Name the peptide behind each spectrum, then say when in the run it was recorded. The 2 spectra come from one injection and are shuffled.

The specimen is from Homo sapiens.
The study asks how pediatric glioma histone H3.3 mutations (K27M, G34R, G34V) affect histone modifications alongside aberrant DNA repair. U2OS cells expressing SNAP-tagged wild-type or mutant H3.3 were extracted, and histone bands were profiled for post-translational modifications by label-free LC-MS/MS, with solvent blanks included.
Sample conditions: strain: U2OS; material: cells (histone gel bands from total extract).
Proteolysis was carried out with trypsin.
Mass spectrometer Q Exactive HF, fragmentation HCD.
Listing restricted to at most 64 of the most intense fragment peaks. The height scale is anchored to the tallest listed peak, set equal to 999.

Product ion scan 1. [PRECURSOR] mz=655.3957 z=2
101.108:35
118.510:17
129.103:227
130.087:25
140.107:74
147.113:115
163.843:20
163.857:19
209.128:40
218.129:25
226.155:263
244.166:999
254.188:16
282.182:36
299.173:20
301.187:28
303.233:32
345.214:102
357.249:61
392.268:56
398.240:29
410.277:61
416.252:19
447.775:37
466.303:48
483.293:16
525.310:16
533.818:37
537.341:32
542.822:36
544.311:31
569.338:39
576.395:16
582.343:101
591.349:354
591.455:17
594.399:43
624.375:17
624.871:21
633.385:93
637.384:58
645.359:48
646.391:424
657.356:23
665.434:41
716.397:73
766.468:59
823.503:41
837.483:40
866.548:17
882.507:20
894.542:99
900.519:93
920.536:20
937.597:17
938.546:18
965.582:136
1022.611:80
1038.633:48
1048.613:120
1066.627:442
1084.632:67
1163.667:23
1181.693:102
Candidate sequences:
#1 KPK[Propionyl]K[Propionyl]ATGAATPK: 90%
Peaks accounted for: y(2) 244.17, b(10) 1066.63, p-H2O++ 646.39, y(11)++ 591.35, b(2) 226.16, y(1)-H2O 129.10, b(9) 965.58, b(10)-H2O 1048.61, y(1) 147.11, y(3) 345.21, y(11) 1181.69, b(11)++ 582.34, b(8) 894.54, y(9) 900.52, y(8) 716.40, y(10) 1084.63, b(3) 410.28, b(3)-H2O 392.27, y(7) 645.36, int(PK[Propionyl]K[Propionyl]) 466.30, a(10) 1038.63, b(4) 594.40, b(7) 823.50, b(5) 665.43, b(2)-NH3 209.13, b(8)++ 447.78, b(10)++ 533.82, int(PK[Propionyl]) 282.18, y(10)++ 542.82, a(1) 101.11, int(PK[Propionyl]K[Propionyl]A) 537.34, y(6) 544.31, y(4)-H2O 398.24, y(1)-NH3 130.09, y(9)-H2O 882.51, y(4) 416.25, a(8) 866.55, b(9)++ 483.29, b(4)-H2O 576.40, int(PK[Propionyl]-CO) 254.19, b(10)-NH3++ 525.31
Retention time: 31.5 min

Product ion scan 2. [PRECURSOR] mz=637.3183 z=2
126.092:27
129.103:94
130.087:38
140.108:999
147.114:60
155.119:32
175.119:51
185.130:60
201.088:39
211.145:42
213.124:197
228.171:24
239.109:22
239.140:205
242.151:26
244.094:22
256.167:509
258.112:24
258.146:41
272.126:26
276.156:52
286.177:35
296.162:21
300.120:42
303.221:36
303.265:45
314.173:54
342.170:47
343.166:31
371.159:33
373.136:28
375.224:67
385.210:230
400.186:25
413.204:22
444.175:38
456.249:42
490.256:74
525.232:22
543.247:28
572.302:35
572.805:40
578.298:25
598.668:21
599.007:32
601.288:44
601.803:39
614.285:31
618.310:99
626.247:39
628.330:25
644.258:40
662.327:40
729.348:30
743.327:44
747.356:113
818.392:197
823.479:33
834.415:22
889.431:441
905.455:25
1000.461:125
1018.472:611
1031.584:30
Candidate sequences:
#1 AK[Propionyl]EAAEQDVEK: 90%
Peaks accounted for: y(9) 1018.47, b(2) 256.17, y(8) 889.43, b(3) 385.21, b(2)-NH3 239.14, y(7) 818.39, y(9)-H2O 1000.46, y(6) 747.36, y(5) 618.31, y(1)-H2O 129.10, y(4) 490.26, y(3) 375.22, y(1) 147.11, int(K[Propionyl]E) 314.17, y(2) 276.16, y(5)-NH3 601.29, b(4) 456.25, y(2)-H2O 258.15, y(10)++ 601.80, int(EA) 201.09, int(AEQD) 444.18, y(1)-NH3 130.09, int(K[Propionyl]E-CO) 286.18, y(6)-H2O 729.35, int(EQD) 373.14, int(EAA) 272.13, int(AAEQ) 400.19, a(2) 228.17, int(EQ) 258.11, int(QD) 244.09, int(K[Propionyl]E-H2O) 296.16
Retention time: 32.4 min